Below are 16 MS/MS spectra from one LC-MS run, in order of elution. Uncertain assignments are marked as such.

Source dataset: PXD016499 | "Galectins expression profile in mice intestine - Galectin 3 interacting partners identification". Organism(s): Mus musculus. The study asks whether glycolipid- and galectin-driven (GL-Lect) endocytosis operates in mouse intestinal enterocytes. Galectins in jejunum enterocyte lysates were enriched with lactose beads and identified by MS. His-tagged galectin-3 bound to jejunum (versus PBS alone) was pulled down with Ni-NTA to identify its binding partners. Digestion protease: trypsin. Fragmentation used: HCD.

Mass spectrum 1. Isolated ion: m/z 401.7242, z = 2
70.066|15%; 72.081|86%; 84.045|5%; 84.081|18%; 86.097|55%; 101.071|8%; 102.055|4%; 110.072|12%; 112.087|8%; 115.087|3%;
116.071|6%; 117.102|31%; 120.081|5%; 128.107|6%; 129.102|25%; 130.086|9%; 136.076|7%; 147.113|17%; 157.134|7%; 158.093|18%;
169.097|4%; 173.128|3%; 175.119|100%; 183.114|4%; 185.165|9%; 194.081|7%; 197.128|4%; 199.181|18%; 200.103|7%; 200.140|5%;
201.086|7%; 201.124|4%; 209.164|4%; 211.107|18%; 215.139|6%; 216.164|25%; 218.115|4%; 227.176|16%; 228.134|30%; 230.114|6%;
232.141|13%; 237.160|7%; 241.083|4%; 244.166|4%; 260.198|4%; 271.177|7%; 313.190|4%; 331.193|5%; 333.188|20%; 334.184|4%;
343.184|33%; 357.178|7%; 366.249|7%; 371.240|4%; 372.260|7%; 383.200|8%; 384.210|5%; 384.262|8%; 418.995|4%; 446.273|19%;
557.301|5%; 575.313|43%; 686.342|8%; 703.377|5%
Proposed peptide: VQELTGR, probability 95%
Mods: none | Cleavages seen: 6 of 6 | Order not fixed by the main ion series: none
Peak annotations:
y1 175.12
y2 232.14
y3 333.19
y4 446.27
y5 575.31
y6 703.38
b2 228.13
b3 357.18
y1-NH3 158.09
y5-H2O 557.30
y6-NH3 686.34
y6-H2O^2 343.18
b2-NH3 211.11
a2 200.14
LT-H2O internal 197.13
LT internal 215.14
V immonium 72.08
E-H2O immonium 84.05
L/I immonium 86.10
Q immonium 101.07
E immonium 102.06
R-NH3 immonium 112.09

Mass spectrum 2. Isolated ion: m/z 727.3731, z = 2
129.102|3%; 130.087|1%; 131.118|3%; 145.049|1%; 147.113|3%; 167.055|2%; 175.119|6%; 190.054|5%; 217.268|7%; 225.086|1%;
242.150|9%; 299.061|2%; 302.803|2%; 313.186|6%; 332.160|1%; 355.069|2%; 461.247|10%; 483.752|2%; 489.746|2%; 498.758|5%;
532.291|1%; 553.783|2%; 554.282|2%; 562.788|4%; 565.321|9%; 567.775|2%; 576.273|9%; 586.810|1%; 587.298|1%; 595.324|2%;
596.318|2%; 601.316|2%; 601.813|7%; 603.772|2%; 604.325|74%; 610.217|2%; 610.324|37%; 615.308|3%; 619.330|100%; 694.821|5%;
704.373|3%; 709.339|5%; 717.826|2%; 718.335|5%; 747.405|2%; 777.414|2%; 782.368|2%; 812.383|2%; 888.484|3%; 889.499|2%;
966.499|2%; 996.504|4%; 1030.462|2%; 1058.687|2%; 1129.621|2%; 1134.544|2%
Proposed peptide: none found

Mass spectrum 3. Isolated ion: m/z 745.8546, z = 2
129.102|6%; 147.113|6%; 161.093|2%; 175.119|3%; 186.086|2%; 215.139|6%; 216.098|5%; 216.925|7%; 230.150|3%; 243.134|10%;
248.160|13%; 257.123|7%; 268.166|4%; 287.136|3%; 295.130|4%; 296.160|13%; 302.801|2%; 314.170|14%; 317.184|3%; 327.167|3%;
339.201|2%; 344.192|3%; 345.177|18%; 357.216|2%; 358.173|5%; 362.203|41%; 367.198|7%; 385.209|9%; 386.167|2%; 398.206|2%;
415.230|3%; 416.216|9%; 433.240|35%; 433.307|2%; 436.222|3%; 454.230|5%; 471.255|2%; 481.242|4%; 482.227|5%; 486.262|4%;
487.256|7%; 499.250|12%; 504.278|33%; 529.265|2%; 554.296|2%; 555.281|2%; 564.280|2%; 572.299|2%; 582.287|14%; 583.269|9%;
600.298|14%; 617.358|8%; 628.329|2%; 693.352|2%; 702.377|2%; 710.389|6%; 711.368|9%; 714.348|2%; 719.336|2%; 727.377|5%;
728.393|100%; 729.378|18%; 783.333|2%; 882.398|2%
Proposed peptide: IETQHVAAM[+15.9949]EMSK, probability 50%; else IETQHVAAMEM[+15.9949]SK, probability 35%
The site of the modification is ambiguous.
Peak annotations for the first candidate:
y1 147.11
y7 783.33
y8 882.40
b2 243.13
b9^2 499.25
y1-H2O 129.10
y7-CH4SO 719.34
b4-H2O 454.23
a2 215.14

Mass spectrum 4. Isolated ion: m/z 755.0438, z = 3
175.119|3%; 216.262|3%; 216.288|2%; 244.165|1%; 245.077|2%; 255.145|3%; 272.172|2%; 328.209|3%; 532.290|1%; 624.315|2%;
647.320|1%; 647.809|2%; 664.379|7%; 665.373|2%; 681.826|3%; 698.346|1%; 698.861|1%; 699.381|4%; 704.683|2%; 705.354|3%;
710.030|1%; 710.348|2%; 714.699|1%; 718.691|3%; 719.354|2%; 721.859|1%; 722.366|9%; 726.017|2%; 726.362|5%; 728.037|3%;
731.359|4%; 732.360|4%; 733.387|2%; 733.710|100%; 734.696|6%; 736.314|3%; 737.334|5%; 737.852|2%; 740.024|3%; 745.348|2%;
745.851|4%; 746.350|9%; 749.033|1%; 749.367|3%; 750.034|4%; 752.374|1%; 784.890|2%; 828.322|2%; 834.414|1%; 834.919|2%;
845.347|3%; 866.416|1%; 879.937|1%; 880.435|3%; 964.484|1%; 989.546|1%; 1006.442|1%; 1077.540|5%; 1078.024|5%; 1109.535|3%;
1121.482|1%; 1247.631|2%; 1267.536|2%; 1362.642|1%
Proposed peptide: unassigned

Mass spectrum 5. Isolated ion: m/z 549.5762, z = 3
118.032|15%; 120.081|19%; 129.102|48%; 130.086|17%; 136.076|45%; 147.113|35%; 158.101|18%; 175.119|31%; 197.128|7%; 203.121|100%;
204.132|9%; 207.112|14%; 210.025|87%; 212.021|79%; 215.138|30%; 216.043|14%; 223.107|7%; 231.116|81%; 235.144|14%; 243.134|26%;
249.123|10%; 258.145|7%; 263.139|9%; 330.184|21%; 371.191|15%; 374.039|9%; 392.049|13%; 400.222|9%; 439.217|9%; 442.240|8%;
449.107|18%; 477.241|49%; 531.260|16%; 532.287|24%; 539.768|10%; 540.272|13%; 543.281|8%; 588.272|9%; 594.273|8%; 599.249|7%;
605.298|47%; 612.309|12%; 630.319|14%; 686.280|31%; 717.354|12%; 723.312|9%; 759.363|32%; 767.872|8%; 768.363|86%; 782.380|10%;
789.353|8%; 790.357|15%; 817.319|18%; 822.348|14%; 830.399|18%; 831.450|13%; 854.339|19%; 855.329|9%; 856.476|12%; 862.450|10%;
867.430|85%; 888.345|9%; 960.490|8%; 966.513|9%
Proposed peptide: LRGDTSEAMSC[+57.0215]YEK, probability 99%
Mods: carbamidomethylation on C11 | Cleavages seen: 9 of 13 | Order not fixed by the main ion series: L1-D4, Y12-E13
Peak annotations:
y1 147.11
y3 439.22
y4 599.25
y5 686.28
y6 817.32
b4 442.24
b5 543.28
b6 630.32
b7 759.36
b8 830.40
y1-H2O 129.10
y1-NH3 130.09
y2-H2O 258.15
b5-H2O^2 263.14
b6-H2O 612.31
Y immonium 136.08
Probable co-eluting peptide: MVVYQGGTSR (2+, m/z 549.27): y1 175.12, b2 231.12, b3 330.18, y5 477.24, y6 605.30, y7 768.36, y8 867.43

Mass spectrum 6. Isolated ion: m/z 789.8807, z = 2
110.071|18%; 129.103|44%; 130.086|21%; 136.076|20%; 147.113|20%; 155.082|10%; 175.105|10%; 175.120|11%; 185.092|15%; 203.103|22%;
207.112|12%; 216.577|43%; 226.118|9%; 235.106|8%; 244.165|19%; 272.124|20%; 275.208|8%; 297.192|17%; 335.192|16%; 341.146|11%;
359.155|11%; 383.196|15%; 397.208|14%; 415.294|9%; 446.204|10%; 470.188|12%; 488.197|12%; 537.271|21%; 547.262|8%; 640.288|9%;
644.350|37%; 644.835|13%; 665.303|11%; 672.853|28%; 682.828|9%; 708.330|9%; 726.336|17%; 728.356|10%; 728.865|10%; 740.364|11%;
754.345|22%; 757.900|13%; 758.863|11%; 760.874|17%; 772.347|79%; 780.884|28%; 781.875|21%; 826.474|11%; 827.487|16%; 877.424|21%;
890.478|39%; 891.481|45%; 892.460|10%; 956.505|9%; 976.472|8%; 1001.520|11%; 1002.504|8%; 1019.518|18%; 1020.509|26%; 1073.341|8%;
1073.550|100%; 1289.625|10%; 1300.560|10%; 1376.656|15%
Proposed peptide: TTSSEPVDQAEVTSK, probability 90%
Mods: none | Cleavages seen: 6 of 14 | Order not fixed by the main ion series: S4-E5, P6-V7, D8-V12, T13-S14
Peak annotations:
y1 147.11
y3 335.19
y8 877.42
y10 1073.55
y10^2 537.27
y12 1289.63
y13 1376.66
b2 203.10
y1-H2O 129.10
y1-NH3 130.09
b2-H2O 185.09
b3-H2O 272.12
b4-H2O 359.16
b5-H2O 488.20
a2 175.11

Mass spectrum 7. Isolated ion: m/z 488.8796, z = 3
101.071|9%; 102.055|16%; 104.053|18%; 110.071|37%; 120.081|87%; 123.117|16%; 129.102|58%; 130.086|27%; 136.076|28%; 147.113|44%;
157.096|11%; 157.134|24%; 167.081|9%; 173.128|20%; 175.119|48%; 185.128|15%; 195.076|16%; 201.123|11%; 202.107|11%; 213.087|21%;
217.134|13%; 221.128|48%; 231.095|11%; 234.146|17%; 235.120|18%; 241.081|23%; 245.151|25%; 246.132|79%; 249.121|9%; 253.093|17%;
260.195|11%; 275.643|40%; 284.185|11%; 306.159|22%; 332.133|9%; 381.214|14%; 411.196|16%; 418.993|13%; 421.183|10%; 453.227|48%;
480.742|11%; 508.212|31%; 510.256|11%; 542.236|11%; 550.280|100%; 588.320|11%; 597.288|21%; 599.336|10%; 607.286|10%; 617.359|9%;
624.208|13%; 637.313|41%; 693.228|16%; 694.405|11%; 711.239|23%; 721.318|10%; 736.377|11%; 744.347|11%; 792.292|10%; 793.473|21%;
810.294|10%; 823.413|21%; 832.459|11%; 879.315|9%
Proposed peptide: EEMDHSVSPFMR, probability 99%
Mods: none | Cleavages seen: 8 of 11 | Order not fixed by the main ion series: E1-D4
Peak annotations:
y1 175.12
y2 306.16
y3 453.23
y4 550.28
y4^2 275.64
y5 637.31
y6 736.38
y7 823.41
y8^2 480.74
b2-H2O 241.08
b5-H2O 624.21
b6-H2O 711.24
a1 102.06
a2 231.10
DH internal 253.09
HSVS internal 411.20
M immonium 104.05
H immonium 110.07
F immonium 120.08
Probable co-eluting peptide: HPDASVNFSEFSK (3+, m/z 488.89): y1 147.11, y2 234.15, b2 235.12, y3 381.21, b4 421.18, b5 508.21, y4 510.26, y5 597.29, b6 607.29

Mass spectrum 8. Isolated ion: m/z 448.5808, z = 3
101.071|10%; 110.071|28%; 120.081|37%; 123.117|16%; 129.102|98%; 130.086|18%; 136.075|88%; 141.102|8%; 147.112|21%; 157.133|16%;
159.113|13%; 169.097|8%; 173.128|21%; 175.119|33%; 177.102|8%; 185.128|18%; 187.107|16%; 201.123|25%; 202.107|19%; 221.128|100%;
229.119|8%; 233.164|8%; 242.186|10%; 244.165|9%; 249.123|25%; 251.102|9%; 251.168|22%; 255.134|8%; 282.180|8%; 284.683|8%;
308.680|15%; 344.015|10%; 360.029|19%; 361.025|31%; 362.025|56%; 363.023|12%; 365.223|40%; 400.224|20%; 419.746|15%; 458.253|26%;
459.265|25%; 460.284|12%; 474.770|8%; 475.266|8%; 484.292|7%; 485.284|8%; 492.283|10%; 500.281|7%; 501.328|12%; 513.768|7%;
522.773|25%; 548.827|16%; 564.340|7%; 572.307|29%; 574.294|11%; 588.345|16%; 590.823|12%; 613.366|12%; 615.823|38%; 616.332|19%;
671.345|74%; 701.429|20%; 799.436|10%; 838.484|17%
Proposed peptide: no reliable match

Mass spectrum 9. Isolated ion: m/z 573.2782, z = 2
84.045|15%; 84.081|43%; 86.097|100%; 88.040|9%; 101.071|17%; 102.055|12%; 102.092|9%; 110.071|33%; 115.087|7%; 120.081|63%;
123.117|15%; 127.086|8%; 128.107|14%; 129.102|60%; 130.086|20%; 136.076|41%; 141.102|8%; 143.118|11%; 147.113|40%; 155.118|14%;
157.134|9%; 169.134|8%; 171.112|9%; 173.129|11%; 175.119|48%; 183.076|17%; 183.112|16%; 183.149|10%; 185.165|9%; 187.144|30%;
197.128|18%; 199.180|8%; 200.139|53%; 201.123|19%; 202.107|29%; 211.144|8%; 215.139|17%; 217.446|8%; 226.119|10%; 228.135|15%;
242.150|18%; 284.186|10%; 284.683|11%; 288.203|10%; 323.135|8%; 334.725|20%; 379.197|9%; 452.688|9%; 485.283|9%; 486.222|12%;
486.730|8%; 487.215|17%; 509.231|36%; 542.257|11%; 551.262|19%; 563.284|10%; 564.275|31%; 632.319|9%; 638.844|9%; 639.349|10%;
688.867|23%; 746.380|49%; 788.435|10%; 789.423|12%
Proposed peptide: unidentified

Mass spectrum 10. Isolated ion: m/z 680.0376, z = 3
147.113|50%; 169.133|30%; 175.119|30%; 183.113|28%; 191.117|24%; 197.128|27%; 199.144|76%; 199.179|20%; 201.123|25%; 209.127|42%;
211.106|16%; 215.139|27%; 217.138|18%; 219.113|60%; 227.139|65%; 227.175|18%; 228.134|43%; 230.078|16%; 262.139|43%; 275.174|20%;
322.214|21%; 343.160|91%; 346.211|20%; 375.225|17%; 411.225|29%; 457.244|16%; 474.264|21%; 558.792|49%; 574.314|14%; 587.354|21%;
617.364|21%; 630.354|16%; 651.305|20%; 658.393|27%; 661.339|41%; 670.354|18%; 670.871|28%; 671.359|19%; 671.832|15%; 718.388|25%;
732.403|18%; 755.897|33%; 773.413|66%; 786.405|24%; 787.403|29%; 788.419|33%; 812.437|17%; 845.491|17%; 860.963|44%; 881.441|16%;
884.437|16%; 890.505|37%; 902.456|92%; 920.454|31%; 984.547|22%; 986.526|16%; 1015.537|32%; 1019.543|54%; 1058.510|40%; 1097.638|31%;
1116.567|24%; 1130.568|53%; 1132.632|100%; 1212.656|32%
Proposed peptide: FAVPLHVDKDAEVGSNLVK, probability 90%
Mods: none | Cleavages seen: 6 of 18 | Order not fixed by the main ion series: F1-A2, H6-V13, G14-V18
Peak annotations:
y1 147.11
y6 617.36
y14^2 755.90
y15^2 812.44
y16^2 860.96
y16^3 574.31
b2 219.11
a2 191.12
Probable co-eluting peptide: LNDLEDALQQAK (2+, m/z 679.35): b2 228.13, b3 343.16, y3 346.21, y4 474.26, y5 587.35, y7 773.41, b8 884.44, y8 902.46, y9 1015.54, y10 1130.57

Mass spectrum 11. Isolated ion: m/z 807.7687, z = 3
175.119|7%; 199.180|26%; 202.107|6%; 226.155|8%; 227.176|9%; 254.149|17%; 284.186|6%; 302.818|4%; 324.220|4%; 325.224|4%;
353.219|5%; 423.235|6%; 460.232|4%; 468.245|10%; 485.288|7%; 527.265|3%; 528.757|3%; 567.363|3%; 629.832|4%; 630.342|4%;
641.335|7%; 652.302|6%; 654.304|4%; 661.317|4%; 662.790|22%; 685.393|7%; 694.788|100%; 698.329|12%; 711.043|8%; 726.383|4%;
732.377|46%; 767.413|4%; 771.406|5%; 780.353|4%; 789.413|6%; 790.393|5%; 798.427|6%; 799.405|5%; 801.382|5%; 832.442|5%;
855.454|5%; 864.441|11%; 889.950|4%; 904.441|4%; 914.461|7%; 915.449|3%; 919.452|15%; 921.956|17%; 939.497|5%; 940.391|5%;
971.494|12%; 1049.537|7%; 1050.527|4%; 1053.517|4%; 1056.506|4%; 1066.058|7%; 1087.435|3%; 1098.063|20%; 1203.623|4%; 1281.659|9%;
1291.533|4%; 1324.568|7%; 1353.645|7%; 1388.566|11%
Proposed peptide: IIPGVVDGEFLPKHPQELM[+15.9949]ASK, probability 90%
Mods: oxidation on M19 | Cleavages seen: 9 of 21 | Order not fixed by the main ion series: G4-V5, G8-E9, F10-L11, P12-K13, P15-K22
Peak annotations:
y8 919.45
y8^2 460.23
y9 1056.51
y9^2 528.76
y11 1281.66
y11^2 641.34
y13^2 771.41
y15^2 864.44
y16^2 921.96
y17^2 971.49
y19^2 1049.54
y20^2 1098.06
y20^3 732.38
b2 227.18
y6-CH4SO 630.34
y8-CH4SO 855.45
y15-CH4SO^2 832.44
y16-CH4SO^2 889.95
y20-CH4SO^2 1066.06
a2 199.18
PGV internal 254.15
PGVV internal 353.22
PQEL internal 468.25

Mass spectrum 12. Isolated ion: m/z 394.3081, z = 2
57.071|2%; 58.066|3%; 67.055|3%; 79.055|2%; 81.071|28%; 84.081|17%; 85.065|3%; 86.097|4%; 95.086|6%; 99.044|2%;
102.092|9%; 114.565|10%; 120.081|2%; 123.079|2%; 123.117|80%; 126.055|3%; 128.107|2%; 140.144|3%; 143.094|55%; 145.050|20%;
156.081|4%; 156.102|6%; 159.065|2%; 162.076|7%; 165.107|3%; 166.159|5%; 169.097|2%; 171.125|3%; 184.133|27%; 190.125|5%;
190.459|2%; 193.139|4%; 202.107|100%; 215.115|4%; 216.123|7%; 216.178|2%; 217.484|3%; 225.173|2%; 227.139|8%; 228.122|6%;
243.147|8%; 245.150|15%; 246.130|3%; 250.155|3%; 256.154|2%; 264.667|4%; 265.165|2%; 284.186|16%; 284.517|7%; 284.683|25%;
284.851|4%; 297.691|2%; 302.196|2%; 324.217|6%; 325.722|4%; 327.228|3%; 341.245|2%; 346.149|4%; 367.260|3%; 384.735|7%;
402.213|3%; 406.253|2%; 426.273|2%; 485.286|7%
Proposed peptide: unidentified

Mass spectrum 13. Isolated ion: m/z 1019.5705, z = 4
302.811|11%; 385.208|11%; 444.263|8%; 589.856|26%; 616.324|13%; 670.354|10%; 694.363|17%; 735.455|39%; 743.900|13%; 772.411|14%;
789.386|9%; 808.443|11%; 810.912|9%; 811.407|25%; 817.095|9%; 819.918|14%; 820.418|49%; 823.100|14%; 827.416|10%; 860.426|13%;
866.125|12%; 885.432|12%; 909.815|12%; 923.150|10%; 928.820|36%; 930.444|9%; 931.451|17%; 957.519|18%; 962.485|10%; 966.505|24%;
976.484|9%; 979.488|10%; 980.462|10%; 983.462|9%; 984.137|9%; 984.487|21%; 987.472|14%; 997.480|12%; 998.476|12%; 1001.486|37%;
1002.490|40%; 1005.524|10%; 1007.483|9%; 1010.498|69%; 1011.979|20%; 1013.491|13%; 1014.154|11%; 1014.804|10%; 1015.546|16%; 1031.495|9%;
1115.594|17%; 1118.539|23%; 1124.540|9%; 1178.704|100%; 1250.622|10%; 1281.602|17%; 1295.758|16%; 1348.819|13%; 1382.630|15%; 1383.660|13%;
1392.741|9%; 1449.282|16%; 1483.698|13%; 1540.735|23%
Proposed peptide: NTHTGQVRGSLVHVKDTDIAVHTFLGIPFAKPPVGPLR, probability 60%
Peak annotations:
y7 735.46
y11 1178.70
y11^2 589.86
y13 1348.82
b13^2 694.36
b14^2 743.90
b23^3 823.10
b25^3 909.82
b26^2 1392.74
b26^3 928.82
b27^2 1449.28
b27^3 966.51
PFAK internal 444.26

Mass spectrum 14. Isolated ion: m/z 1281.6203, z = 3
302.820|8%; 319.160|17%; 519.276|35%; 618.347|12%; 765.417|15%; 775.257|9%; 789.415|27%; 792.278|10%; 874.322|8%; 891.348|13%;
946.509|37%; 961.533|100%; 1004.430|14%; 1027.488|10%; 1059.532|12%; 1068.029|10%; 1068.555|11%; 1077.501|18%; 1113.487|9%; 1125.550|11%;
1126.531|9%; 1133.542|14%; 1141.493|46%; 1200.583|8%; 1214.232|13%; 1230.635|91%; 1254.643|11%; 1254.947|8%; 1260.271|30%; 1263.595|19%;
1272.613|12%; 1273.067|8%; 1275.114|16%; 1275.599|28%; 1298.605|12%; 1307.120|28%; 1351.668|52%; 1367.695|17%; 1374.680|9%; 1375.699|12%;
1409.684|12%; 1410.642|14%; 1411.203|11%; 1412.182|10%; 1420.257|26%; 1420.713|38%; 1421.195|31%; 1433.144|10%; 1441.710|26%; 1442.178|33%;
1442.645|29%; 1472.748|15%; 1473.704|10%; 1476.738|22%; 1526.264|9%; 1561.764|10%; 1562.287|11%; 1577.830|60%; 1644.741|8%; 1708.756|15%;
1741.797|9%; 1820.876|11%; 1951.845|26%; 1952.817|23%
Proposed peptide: NESGDM[+15.9949]AAVIHPNLQDQDWKPLHPGDPVFVSLDGK, probability 90%
Mods: oxidation on M6 | Cleavages seen: 16 of 34 | Order not fixed by the main ion series: N1-E2, S3-A8, P12-Q15, Q17-D18, W19-K20, P21-L22, P24-D26, P27-V28, S31-L32, D33-K35
Peak annotations:
y3 319.16
y5 519.28
y6 618.35
y7 765.42
y9 961.53
y12 1230.64
y13 1367.70
y15 1577.83
y15^2 789.42
y17^2 946.51
y19^2 1068.03
y20^2 1125.55
y24^2 1351.67
y26^2 1476.74
y27^2 1526.26
y33^3 1200.58
b8 792.28
b9 891.35
b10 1004.43
b11 1141.49
b16 1708.76
b18 1951.85
b23^2 1307.12
y10-NH3 1059.53
y25-H2O^2 1411.20
b8-NH3 775.26
b9-NH3 874.32
b23-NH3^2 1298.61
b26-NH3^2 1433.14
p-H2O^3 1275.60

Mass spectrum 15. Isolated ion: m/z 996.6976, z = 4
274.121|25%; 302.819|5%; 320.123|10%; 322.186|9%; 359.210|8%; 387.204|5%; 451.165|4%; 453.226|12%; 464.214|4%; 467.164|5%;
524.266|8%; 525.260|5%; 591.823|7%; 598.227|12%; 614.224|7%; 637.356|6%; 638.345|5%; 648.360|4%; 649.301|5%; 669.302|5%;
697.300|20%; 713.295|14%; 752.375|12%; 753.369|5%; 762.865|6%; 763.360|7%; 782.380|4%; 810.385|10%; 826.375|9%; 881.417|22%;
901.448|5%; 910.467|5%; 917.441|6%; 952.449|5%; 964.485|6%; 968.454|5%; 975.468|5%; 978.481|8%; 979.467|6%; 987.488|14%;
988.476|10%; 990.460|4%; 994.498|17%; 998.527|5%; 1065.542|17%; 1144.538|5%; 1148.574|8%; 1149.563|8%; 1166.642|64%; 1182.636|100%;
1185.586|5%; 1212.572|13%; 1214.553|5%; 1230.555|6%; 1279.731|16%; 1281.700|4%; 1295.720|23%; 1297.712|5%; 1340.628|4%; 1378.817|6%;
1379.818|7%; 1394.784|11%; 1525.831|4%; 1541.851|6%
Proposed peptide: MAAISESNINLC[+57.0215]GSHC[+57.0215]GVSIGEDGPSQM[+15.9949]ALEDLAMFR, probability 90%
Mods: carbamidomethylation on C12, carbamidomethylation on C16 and oxidation on M28 | Cleavages seen: 14 of 36 | Order not fixed by the main ion series: M1-A3, S5-I9, N10-G24, P25-S26, F36-R37
Peak annotations:
y2 322.19
y3 453.23
y4 524.27
y5 637.36
y6 752.38
y7 881.42
y8 994.50
y9 1065.54
y10 1212.57
y11 1340.63
y13^2 762.87
b3 274.12
b4 387.20
b9 917.44
y10-CH4SO 1148.57
y14-H2O^2 782.38
a4 359.21
y13^2 13C 763.36
Probable co-eluting peptide: GDFM[+15.9949]FVIPALQVAHFQR (2+, m/z 996.51): b3 320.12, b5 614.22, b6 713.30, b7 826.38, y10 1166.64, y11 1279.73

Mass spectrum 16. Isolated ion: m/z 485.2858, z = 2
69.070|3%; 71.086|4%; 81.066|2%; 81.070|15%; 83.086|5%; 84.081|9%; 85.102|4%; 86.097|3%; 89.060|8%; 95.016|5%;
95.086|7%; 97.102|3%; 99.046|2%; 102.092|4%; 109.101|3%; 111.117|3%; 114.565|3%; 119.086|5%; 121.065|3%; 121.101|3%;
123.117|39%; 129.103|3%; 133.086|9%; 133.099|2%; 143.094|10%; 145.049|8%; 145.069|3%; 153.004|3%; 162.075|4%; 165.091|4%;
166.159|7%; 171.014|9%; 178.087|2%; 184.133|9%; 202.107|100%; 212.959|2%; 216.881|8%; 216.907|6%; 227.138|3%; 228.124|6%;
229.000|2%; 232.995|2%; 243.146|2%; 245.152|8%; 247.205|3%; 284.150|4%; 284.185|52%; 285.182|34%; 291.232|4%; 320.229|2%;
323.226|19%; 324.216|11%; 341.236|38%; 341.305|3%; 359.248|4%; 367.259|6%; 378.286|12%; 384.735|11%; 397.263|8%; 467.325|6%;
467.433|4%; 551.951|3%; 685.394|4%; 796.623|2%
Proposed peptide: not identified